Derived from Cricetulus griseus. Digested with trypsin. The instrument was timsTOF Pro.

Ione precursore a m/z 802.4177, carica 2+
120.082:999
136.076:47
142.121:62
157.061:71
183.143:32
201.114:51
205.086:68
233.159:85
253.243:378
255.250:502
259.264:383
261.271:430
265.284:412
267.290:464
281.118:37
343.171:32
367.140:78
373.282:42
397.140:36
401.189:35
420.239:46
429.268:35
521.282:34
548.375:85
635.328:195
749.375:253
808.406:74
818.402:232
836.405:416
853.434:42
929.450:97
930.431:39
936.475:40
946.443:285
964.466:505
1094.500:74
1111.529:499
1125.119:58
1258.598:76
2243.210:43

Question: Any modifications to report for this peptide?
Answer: Yes, modified as follows: a TMTpro tag on the N-terminus.

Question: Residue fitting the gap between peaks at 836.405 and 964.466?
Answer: Measured gap 128.061 versus residue mass 128.059: a match to glutamine (Q).

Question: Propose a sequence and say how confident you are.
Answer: [+304.2071]-DTNNSQFFITL, 99%

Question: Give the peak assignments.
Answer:
120.082  immonium F
420.239  b1
521.282  b2
635.328  b3
749.375  b4
808.406  a5
818.402  b5-H2O
836.405  b5
946.443  b6-H2O
964.466  b6
1094.500  b7-NH3
1111.529  b7
1258.598  b8

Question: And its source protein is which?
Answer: E3 SUMO-protein ligase RanBP2 (Ranbp2, A0A8C2QC64), residues 3036 to 3046; number of other genes with the same peptide: 1.

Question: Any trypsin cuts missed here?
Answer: No site was missed.